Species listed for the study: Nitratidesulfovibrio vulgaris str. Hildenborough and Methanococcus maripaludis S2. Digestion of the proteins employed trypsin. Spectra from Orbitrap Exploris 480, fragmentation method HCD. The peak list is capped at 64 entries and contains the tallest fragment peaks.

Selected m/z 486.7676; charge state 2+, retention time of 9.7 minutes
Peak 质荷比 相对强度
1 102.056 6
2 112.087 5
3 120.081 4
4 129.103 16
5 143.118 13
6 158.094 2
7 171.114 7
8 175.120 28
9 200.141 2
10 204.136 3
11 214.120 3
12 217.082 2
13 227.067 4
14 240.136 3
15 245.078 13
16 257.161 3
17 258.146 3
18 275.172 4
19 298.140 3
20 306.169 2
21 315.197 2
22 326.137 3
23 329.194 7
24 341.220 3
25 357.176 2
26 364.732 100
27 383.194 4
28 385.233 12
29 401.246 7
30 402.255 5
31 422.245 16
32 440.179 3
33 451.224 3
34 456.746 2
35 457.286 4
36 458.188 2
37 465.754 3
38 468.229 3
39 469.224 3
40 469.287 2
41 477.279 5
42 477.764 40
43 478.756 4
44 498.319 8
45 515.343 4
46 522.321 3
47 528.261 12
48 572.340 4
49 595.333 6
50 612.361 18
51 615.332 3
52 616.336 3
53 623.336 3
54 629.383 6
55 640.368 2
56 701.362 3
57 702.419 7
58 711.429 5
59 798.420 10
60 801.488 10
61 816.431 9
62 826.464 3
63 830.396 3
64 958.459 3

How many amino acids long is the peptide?
It contains 8 residues.

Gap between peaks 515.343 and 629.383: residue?
Observed 114.040, residue mass 114.043, matched to asparagine (N).

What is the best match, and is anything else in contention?
EDVNLARR (firm, 99%)

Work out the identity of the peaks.
175.12 y1+ +R
402.26 y3+ +AR
515.34 y4+ +L
629.38 y5+ +N
315.20 y5++
364.73 y6++ +V
422.25 y7++ +D
245.08 b2+ +ED
458.19 b4+ +VN
798.42 b7+ +LAR
158.09 y1-NH3+
385.23 y3-NH3+
498.32 y4-NH3+
612.36 y5-NH3+
711.43 y6-NH3+
826.46 y7-NH3+
227.07 b2-H2O+
326.14 b3-H2O+
440.18 b4-H2O+
102.06 a1+
217.08 a2+
477.76 precursor-H2O++
214.12 internal-VN
112.09 Imm-R-NH3